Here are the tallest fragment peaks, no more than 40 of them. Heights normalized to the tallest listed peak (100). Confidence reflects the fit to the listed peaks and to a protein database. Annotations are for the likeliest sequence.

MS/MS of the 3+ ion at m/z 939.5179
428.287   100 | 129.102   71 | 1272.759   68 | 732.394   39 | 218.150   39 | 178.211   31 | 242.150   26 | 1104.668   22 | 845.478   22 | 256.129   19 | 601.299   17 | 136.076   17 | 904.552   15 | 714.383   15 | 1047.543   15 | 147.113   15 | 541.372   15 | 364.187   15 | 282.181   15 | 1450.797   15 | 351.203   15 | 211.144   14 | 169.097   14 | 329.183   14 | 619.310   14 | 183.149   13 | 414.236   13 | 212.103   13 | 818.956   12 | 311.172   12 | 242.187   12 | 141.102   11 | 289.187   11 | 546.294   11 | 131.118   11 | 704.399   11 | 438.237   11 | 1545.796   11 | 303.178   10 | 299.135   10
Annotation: no assignments
Likeliest peptide: unidentified
Measured neutral mass: 2815.532 Da

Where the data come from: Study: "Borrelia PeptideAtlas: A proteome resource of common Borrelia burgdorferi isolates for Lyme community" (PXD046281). The sample originates from Borreliella burgdorferi.